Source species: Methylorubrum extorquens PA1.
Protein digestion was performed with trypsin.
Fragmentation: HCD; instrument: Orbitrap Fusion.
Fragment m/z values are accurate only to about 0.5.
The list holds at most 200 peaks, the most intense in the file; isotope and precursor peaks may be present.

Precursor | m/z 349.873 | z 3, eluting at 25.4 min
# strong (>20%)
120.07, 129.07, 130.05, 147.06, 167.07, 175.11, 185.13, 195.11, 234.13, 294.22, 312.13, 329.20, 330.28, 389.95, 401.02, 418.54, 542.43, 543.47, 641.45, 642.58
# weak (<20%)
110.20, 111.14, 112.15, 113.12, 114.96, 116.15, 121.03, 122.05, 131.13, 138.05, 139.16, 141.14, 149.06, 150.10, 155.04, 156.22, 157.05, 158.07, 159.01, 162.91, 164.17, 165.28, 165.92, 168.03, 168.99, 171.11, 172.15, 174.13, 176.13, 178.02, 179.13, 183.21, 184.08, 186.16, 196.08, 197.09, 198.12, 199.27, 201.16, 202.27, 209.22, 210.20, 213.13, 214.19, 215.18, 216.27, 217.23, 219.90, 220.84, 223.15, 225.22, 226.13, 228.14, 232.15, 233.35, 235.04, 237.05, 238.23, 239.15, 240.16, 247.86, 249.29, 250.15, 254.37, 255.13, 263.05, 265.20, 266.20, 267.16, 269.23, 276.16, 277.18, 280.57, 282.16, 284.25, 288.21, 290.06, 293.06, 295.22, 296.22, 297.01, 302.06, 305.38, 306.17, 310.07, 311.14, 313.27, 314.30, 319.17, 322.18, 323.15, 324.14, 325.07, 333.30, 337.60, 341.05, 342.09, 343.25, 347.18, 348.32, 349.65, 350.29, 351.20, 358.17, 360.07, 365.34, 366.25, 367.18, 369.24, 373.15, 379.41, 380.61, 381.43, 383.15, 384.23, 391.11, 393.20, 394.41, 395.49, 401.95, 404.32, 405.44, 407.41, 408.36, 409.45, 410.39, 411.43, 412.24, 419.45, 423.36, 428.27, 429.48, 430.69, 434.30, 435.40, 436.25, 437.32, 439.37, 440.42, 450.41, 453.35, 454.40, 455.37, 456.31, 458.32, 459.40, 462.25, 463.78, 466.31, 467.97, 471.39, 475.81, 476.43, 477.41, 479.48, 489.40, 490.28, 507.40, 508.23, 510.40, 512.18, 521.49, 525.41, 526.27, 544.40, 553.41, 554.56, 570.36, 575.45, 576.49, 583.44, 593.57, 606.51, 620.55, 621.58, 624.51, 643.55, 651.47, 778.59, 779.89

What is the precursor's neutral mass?
Multiplying (m/z − 1.00728) by 3 gives a neutral mass of 1046.597 Da.

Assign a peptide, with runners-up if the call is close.
IVGHVNVPGR 0.99

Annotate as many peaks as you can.
110.20 Imm-H, 175.11 y1, 185.13 a2, 232.15 y2, 311.14 y3-H2O or b6(2+), 329.20 y3, 389.95 y7(2+), 418.54 y8(2+), 428.27 y4, 437.32 b9(2+), 467.97 y9(2+), 542.43 y5, 543.47 y5 isotope, 641.45 y6

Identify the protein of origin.
NAD(P) transhydrogenase subunit alpha part 1 (BK022_05945, A0A1S1P313), residues 313 to 322; the same sequence is also encoded elsewhere (other genes: 1).

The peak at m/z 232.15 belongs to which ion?
For m/z 232.15, the assignment is y2: the last 2 residues (GR), charge 1+.